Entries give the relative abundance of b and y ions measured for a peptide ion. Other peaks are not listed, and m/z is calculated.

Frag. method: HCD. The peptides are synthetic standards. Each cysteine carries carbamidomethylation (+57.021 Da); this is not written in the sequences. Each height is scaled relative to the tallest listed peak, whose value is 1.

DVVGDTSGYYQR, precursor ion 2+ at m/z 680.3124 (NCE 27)
(1046.454,1.000) [y9] (215.103,0.658) [b2] (773.358,0.356) [y6] (874.405,0.349) [y7] (686.326,0.308) [y5] (1145.522,0.262) [y10] (989.432,0.217) [y8] (573.265,0.189) [y10++] (466.241,0.133) [y3] (314.171,0.125) [b3]
(629.304,0.078) [y4] (175.119,0.057) [y1] (303.178,0.056) [y2] (486.219,0.048) [b5] (587.267,0.037) [b6] (371.193,0.035) [b4] (437.706,0.012) [y7++] (495.220,0.010) [y8++] (674.299,0.010) [b7] (894.384,0.007) [b9]
(523.731,0.006) [y9++] (731.321,0.005) [b8]

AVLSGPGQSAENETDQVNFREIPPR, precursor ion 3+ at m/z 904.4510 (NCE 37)
(628.349,1.000) [y10++] (369.224,0.879) [y3] (1001.485,0.765) [y17++] (171.113,0.651) [b2] (857.929,0.438) [y14++] (957.969,0.381) [y16++] (482.309,0.359) [y4] (922.450,0.338) [y15++] (175.119,0.320) [y1] (1142.551,0.288) [y20++]
(1094.025,0.283) [y19++] (736.386,0.263) [y12++] (1171.062,0.253) [y21++] (1214.578,0.242) [y22++] (800.908,0.171) [y13++] (1172.064,0.152) [b22++] (611.351,0.143) [y5] (1255.691,0.133) [y10] (284.197,0.113) [b3] (1065.514,0.110) [y18++]
(272.172,0.107) [y2] (685.862,0.099) [y11++] (1271.120,0.089) [y23++] (564.320,0.077) [y9++] (514.785,0.043) [y8++] (371.229,0.041) [b4]

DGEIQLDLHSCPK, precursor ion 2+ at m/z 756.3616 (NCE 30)
(302.098,1.000) [b3] (969.482,0.614) [y8] (856.398,0.531) [y7] (1097.541,0.486) [y9] (605.816,0.300) [y10++] (741.371,0.270) [y6] (628.287,0.252) [y5] (491.228,0.227) [y4] (244.166,0.221) [y2] (415.182,0.220) [b4]
(404.196,0.152) [y3] (173.056,0.137) [b2] (549.274,0.113) [y9++] (1210.625,0.106) [y10] (543.241,0.105) [b5] (1021.495,0.079) [b9] (670.337,0.068) [y11++] (656.325,0.067) [b6] (698.848,0.066) [y12++] (1268.558,0.062) [b11]
(147.113,0.059) [y1] (771.352,0.041) [b7] (485.245,0.025) [y8++] (1108.527,0.022) [b10] (371.189,0.022) [y6++] (884.436,0.019) [b8]

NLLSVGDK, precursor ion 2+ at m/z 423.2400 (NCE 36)
(319.161,1.000) [y3] (505.262,0.783) [y5] (618.346,0.500) [y6] (418.230,0.445) [y4] (147.113,0.362) [y1] (262.140,0.282) [y2] (228.134,0.184) [b2] (341.218,0.069) [b3] (731.430,0.037) [y7]

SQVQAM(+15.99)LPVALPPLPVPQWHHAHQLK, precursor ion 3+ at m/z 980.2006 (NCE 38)
(216.098,1.000) [b2] (1281.660,0.352) [y10] (892.989,0.339) [y15++] (315.166,0.247) [b3] (1477.781,0.244) [y12] (641.334,0.223) [y10++] (733.410,0.191) [y6] (1784.971,0.190) [y15] (514.262,0.178) [b5] (525.314,0.166) [y4]
(596.352,0.152) [y5] (870.469,0.151) [y7] (1056.549,0.082) [y8] (1687.918,0.077) [y14] (388.255,0.074) [y3] (739.394,0.072) [y12++] (661.297,0.064) [b6] (774.381,0.061) [b7] (147.113,0.055) [y1] (844.463,0.040) [y14++]
(260.197,0.033) [y2] (1590.865,0.032) [y13] (1041.540,0.030) [b10] (1380.728,0.025) [y11] (795.936,0.024) [y13++]

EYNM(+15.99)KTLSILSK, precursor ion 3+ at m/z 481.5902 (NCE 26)
(547.345,1.000) [y5] (347.229,0.447) [y3] (575.829,0.325) [y10++] (234.145,0.309) [y2] (660.429,0.281) [y6] (460.313,0.241) [y4] (518.807,0.124) [y9++] (761.477,0.115) [y7] (147.113,0.091) [y1] (445.289,0.078) [y8++]
(657.360,0.061) [y11++] (274.176,0.055) [y5++] (230.660,0.040) [y4++] (889.572,0.039) [y8] (330.718,0.015) [y6++] (783.334,0.013) [b6] (293.113,0.012) [b2]

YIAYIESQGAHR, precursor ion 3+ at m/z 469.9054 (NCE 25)
(566.281,1.000) [y10++] (784.370,0.261) [y7] (449.230,0.232) [y8++] (277.155,0.228) [b2] (530.762,0.194) [y9++] (655.327,0.185) [y6] (440.236,0.149) [y4] (897.454,0.139) [y8] (348.192,0.124) [b3] (622.823,0.104) [y11++]
(568.295,0.063) [y5] (392.688,0.045) [y7++] (175.119,0.042) [y1] (312.178,0.031) [y2] (328.167,0.027) [y6++] (383.215,0.022) [y3] (511.255,0.019) [b4] (624.339,0.011) [b5] (1060.517,0.010) [y9] (753.382,0.008) [b6]
(220.622,0.007) [y4++] (284.651,0.002) [y5++]

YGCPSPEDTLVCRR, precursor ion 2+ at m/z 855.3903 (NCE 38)
(381.123,1.000) [b3] (573.290,0.881) [y9++] (175.119,0.838) [y1] (665.333,0.733) [y11++] (804.451,0.436) [y6] (221.092,0.266) [b2] (773.859,0.248) [y13++] (460.243,0.186) [y7++] (745.348,0.175) [y12++] (616.806,0.154) [y10++]
(1145.573,0.106) [y9] (906.330,0.100) [b8] (565.208,0.086) [b5] (919.478,0.075) [y7] (491.251,0.075) [y3] (1329.658,0.070) [y11] (331.220,0.046) [y2] (478.175,0.042) [b4]

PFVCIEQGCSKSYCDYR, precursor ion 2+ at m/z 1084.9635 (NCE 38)
(338.182,1.000) [y2] (245.128,0.912) [b2] (344.197,0.314) [b3] (1295.514,0.261) [y10] (504.228,0.185) [b4] (175.119,0.149) [y1] (863.335,0.142) [y6] (1552.615,0.104) [y12] (1423.573,0.098) [y11] (991.430,0.096) [y7]
(613.240,0.074) [y4] (1238.493,0.070) [y9] (776.303,0.069) [y5] (1665.700,0.040) [y13] (453.209,0.040) [y3] (1078.462,0.039) [y8] (1825.730,0.035) [y14]

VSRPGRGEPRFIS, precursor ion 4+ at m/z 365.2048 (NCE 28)
(453.581,1.000) [y12+++] (364.872,0.162) [b10+++] (413.895,0.075) [b11+++] (558.301,0.057) [y10++] (424.570,0.053) [y11+++] (106.050,0.039) [y1] (451.590,0.036) [b12+++] (420.228,0.027) [b8++] (619.356,0.022) [y5] (372.537,0.005) [y10+++]
(546.805,0.005) [b10++] (468.754,0.004) [b9++] (509.775,0.003) [y9++] (805.420,0.003) [y7] (343.209,0.002) [b3] (481.264,0.002) [y8++] (187.108,0.002) [b2] (327.196,0.001) [b6++] (310.182,0.001) [y5++]

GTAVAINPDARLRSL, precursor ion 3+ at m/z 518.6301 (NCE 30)
(613.354,1.000) [y11++] (662.888,0.383) [y12++] (577.836,0.343) [y10++] (698.407,0.293) [y13++] (521.294,0.146) [y9++] (358.232,0.108) [y6++] (464.272,0.046) [y8++] (159.076,0.041) [b2] (230.114,0.034) [b3] (329.182,0.028) [b4]
(400.219,0.012) [b5] (715.457,0.012) [y6] (132.102,0.006) [y1] (927.537,0.003) [y8] (668.378,0.003) [b13++] (488.319,0.002) [y4] (219.134,0.002) [y2] (415.746,0.002) [y7++] (375.235,0.002) [y3]

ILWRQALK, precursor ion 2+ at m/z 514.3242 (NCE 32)
(801.473,1.000) [y6] (768.452,0.648) [b6] (881.536,0.632) [b7] (457.782,0.558) [y7++] (147.113,0.544) [y1] (914.557,0.329) [y7] (401.240,0.225) [y6++] (227.175,0.208) [b2] (260.197,0.155) [y2] (615.394,0.138) [y5]
(384.729,0.134) [b6++] (697.414,0.089) [b5] (569.356,0.066) [b4] (349.211,0.038) [b5++] (331.234,0.037) [y3] (459.293,0.025) [y4] (441.271,0.018) [b7++]